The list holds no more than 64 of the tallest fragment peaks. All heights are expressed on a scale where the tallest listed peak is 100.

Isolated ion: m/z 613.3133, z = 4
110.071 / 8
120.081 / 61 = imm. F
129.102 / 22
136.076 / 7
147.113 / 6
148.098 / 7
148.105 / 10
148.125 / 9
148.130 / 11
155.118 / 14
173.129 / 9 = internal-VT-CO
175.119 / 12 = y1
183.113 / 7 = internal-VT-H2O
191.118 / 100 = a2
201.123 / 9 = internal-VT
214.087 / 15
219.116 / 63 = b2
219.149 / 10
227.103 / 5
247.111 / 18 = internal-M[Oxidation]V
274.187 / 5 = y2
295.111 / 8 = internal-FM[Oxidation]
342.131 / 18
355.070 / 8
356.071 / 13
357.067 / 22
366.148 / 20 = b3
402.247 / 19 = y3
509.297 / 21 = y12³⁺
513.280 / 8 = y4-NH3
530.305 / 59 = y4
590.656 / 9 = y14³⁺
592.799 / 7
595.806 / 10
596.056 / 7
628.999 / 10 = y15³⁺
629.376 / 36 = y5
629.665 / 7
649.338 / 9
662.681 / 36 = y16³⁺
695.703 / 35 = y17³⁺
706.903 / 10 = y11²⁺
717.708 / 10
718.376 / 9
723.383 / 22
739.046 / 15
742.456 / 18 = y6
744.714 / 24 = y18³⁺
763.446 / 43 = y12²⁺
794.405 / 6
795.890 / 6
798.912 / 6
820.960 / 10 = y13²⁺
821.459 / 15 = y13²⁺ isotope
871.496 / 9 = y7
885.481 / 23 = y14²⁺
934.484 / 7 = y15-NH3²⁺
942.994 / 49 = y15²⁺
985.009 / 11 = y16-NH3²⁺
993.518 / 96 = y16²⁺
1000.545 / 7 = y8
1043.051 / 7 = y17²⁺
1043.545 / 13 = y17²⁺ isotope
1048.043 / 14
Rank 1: AFM[Oxidation]VTDEDIRKQEELVQQVR
Assignment confidence: 99%
PTMs: oxidation on M3
Theoretical neutral mass: 2449.2271 Da
Precursor error: -1.2 ppm
Cleavages seen: 16 of 19
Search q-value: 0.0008
Taxon: Homo sapiens
Precursor neutral mass: 2449.224 Da
Residues the ladder does not order: A1-F2, R10-Q12

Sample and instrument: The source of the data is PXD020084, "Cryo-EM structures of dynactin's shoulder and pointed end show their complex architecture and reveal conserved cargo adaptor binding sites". Sampled organism(s): Homo sapiens. Recorded for this sample: run type: fraction series; material: purified dynactin complex from brain; treatment: BS3 crosslinking; dose: 1.5 mM BS3; time: 2 hours crosslinking at 4 °C; extract: strong cation exchange crosslink enrichment; fraction: SCX fractions 24-27. For digestion, trypsin was used. Source instrument: Orbitrap Fusion Lumos.